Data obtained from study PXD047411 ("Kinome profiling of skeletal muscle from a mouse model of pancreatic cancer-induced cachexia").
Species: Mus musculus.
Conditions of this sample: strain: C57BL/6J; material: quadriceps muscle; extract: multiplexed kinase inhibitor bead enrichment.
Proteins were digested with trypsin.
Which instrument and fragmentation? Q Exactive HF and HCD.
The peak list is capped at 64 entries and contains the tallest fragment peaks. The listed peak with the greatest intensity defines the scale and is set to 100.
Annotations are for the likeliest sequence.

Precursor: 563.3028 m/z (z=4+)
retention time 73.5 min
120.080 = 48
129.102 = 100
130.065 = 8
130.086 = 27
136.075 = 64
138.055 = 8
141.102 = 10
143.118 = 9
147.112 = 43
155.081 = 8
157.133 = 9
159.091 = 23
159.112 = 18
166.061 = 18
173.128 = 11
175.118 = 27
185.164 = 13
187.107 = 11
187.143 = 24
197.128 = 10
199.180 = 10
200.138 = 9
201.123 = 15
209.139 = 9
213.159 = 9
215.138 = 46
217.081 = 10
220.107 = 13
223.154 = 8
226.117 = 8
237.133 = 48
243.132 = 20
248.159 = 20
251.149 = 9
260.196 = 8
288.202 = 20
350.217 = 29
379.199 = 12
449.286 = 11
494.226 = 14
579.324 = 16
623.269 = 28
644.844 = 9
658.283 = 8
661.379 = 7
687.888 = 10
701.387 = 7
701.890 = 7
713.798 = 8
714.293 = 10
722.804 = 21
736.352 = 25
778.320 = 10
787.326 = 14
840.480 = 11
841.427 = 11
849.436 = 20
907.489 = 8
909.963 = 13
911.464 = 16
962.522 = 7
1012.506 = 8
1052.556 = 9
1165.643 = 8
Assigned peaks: y1-H2O+ 129.10, b2+ 237.13, y1+ 147.11, b3+ 350.22, y5+ 623.27, y1-NH3+ 130.09, y6+ 736.35, y2+ 248.16, y7+ 849.44, b10++ 579.32, y4+ 494.23, y3+ 379.20, b4+ 449.29, b18++ 1052.56, b11++ 644.84, a2+ 209.14, y8+ 962.52, b12++ isotope 701.89, b12++ 701.39
Assignment: VHIVIDKQSHMLLIEDMTK (99%)
Modifications: none
Mass error: -4.0 ppm
Intensity explained: 40%
Backbone bonds with an ion: 12 of 18
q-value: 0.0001
Organism: Mus musculus
Precursor neutral mass: 2249.182 Da
Order not fixed by the main ion series: V1-H2, I5-H10